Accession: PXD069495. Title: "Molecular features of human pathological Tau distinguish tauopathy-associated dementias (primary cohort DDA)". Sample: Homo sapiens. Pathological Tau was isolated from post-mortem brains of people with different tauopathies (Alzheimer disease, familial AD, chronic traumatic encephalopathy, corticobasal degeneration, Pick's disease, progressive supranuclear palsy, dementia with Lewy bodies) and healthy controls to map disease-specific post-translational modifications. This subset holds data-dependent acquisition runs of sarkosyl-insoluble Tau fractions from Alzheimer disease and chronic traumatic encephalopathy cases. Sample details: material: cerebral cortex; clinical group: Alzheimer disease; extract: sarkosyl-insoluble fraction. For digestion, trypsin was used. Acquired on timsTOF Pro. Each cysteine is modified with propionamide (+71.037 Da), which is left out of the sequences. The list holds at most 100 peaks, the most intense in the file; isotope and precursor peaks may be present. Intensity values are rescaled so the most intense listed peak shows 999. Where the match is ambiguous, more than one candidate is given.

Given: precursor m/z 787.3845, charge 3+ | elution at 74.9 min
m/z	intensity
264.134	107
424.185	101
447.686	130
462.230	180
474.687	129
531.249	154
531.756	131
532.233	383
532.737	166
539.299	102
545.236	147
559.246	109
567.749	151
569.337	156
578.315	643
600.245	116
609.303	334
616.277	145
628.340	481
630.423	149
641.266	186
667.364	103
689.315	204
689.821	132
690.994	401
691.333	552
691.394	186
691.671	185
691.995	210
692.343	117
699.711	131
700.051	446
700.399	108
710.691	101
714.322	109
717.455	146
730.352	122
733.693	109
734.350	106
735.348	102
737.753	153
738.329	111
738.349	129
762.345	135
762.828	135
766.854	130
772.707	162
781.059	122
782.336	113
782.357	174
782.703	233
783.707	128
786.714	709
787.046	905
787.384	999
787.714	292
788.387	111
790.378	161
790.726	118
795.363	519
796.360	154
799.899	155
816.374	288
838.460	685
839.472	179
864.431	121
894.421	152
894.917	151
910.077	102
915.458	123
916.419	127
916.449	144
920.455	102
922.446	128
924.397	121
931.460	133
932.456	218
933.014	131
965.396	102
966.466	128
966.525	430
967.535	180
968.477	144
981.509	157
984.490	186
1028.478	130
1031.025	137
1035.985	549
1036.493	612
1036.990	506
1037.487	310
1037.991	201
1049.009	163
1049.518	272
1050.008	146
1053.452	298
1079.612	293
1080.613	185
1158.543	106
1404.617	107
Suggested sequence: VAMQDATAQM(ox)AM(ox)LQFISSGLSK
Match confidence: 90%
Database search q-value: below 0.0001 | Taxon: Homo sapiens | Neutral mass: 2359.132 Da | Order not shown by the fragments: V1-D5, T7-Q9, M10-M12, S17-K22
Assigned peaks: 787.384 (precursor^3+), 838.460 (y8), 578.315 (y6), 966.525 (y9), 1079.612 (y10), 787.714 (precursor^3+ 13C), 691.394 (y7), 1080.613 (y10 13C), 967.535 (y9 13C), 545.236 (b5), 616.277 (b6), 916.419 (b9), 864.431 (y16-NH3^2+)